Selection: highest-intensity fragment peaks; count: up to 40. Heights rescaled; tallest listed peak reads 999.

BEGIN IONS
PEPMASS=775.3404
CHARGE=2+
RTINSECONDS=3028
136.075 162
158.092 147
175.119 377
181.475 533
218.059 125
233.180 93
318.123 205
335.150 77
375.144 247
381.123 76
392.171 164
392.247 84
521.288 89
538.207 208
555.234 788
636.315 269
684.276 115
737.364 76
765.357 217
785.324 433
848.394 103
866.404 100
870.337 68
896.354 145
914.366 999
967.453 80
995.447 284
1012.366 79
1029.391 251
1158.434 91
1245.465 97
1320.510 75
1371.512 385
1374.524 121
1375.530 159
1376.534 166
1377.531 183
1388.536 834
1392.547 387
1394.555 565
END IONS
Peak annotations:
175.119: y1 +R
335.150: y2 +C[Carbamidomethyl]
392.171: y3 +G
555.234: y4 +Y
684.276: y5 +E
785.324: y6 +T
914.366: y7 +E
1029.391: y8 +D
1158.434: y9 +E
392.247: b1 +[TMTpro]-S
521.288: b2 +E
636.315: b3 +D
765.357: b4 +E
866.404: b5 +T
995.447: b6 +E
158.092: y1-NH3
318.123: y2-NH3
375.144: y3-NH3
538.207: y4-NH3
896.354: y7-H2O
1012.366: y8-NH3
848.394: b5-H2O
737.364: a4
967.453: a6
218.059: GC[Carbamidomethyl] internal
381.123: YGC[Carbamidomethyl] internal
136.075: immonium Y
Possible identities:
#1 [TMTpro]-SEDETEYGC[Carbamidomethyl]R, 99%
Mods: a TMTpro tag on the N-terminus and carbamidomethylation on C9
Calculated mass: 1548.6687 Da
Matched intensity: 62%
Bonds covered: 9 of 9
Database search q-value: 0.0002
Precursor neutral mass: 1548.666 Da
Order not shown by the fragments: none

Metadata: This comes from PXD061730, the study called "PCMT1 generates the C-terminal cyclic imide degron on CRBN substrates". The study covers Homo sapiens and Mus musculus. Urea lysis, reduction and alkylation, methanol-chloroform precipitation, Lys-C/trypsin digestion, TMTpro 16-plex labelling, high-pH reverse-phase fractionation into 20 pooled fractions, LC-MS/MS on an Orbitrap Eclipse. Conditions of this sample: run type: fraction series; material: hippocampus; tmt channels: wild type and Crbn knockout mice (4 each); fraction: 10. Digestion enzyme: trypsin. Instrument: Orbitrap Eclipse (fragmentation by HCD).